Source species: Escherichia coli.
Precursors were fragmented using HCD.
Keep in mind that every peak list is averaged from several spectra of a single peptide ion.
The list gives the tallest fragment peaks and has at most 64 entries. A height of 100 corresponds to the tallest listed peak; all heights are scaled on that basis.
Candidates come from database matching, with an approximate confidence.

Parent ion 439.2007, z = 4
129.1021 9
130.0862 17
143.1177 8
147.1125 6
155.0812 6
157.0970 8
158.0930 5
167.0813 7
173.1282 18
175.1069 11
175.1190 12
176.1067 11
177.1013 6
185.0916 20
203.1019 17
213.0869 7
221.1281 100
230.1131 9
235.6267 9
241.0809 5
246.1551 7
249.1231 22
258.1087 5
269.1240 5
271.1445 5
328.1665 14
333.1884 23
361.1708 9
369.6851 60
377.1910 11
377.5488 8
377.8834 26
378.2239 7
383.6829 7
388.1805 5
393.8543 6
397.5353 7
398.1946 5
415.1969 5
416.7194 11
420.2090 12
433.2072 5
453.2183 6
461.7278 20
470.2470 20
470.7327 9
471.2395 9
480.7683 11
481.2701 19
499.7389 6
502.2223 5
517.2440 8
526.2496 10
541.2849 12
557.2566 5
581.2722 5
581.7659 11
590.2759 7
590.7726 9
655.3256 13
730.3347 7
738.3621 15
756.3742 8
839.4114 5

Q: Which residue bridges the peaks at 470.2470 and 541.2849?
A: The gap comes to 71.0379. The residue that fits is alanine (A), residue mass 71.0371.

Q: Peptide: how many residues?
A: Residues: 15.

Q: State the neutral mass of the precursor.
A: That works out to 1752.774 Da: (m/z − 1.00728) × 4.

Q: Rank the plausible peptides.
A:
1. TFTTQET(+42.01)M(+15.99)TNAHSAR, probability 99%

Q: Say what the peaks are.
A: 158.0930 y1-NH3, 175.1069 internal-TT-CO, 175.1190 y1, 185.0916 internal-TT-H2O, 203.1019 internal-TT, 221.1281 a2, 230.1131 internal-TQ, 235.6267 y4^2, 246.1551 y2, 249.1231 b2, 258.1087 internal-QE, 271.1445 y5^2, 328.1665 y6^2, 333.1884 y3, 369.6851 y7-H2O^2, 433.2072 b4-H2O, 453.2183 y4-NH3, 470.2470 y4, 541.2849 y5, 655.3256 y6, 738.3621 y7-H2O, 756.3742 y7, 839.4114 y8-CH4SO